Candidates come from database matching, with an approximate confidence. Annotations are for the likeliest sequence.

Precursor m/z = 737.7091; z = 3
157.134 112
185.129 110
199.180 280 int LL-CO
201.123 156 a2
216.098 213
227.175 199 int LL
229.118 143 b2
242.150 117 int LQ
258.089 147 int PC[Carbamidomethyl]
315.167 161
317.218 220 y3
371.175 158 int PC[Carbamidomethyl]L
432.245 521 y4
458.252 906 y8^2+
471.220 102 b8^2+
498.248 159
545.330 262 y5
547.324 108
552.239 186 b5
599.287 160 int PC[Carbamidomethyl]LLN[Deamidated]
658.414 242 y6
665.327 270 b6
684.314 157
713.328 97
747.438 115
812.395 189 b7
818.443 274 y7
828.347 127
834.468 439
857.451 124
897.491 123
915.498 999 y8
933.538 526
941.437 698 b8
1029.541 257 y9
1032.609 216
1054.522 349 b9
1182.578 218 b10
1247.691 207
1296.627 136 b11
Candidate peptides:
#1 IDGEHLFELQNPC[Carbamidomethyl]LLN[Deamidated]GLK: 99%
PTMs: carbamidomethylation on C13 and deamidation on N16
Bonds covered: 13 of 18
Source protein: Uncharacterized protein (PSYICH_LOCUS2959, A0A9P0G473)
Neutral mass: 2210.105 Da

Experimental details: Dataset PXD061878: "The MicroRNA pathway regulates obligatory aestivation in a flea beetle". Derived from Psylliodes chrysocephalus. Protein cleavage by trypsin. Spectra from Q Exactive, fragmentation method HCD.